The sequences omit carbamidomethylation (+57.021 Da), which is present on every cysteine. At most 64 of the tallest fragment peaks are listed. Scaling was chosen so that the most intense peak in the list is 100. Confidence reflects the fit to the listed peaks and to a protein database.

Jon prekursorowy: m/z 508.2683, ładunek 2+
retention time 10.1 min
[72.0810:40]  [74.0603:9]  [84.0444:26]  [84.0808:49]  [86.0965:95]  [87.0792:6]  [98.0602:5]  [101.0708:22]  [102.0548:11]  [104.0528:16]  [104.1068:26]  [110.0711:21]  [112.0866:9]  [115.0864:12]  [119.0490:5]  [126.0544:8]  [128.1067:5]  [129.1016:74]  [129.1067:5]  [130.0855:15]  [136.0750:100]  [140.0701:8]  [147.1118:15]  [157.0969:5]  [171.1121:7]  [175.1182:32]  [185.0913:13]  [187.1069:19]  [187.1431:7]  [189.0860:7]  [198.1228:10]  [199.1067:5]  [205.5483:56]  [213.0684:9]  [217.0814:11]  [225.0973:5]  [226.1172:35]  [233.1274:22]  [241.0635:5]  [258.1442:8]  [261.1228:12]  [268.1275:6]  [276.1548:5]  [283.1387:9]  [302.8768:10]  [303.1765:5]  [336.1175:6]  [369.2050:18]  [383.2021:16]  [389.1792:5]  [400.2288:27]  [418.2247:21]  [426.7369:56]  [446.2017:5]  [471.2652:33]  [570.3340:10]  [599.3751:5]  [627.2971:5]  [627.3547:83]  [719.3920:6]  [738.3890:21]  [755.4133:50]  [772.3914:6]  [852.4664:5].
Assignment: YPQGVAPQR
Estimated probability: 99%
Other contenders: none found
Modifications: none | Theoretical neutral mass: 1014.5247 Da | Share of listed intensity explained: 59% | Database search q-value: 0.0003 | Neutral mass: 1014.522 Da | Order taken from the database: none
Peak labels: 72.08 (Imm-V), 84.04 (Imm-Q-NH3), 101.07 (Imm-Q), 112.09 (Imm-R-NH3), 129.10 (int. GV-CO), 136.08 (Imm-Y), 157.10 (int. GV), 171.11 (int. VA), 175.12 (y1), 198.12 (int. PQ-CO), 226.12 (int. PQ), 233.13 (a2), 261.12 (b2), 283.14 (int. PQG), 303.18 (y2), 383.20 (y3-NH3), 389.18 (b3), 400.23 (y3), 418.22 (y8-NH3 2+), 426.74 (y8 2+), 446.20 (b4), 471.27 (y4), 570.33 (y5), 627.35 (y6), 738.39 (y7-NH3), 755.41 (y7), 852.47 (y8)

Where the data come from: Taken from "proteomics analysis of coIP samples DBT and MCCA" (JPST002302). Derived from Mus musculus. Experimental condition: genotype: wild type; treatment: anti-DBT antibody pull-down. The proteins were cleaved with trypsin. Acquisition: HCD on Q Exactive.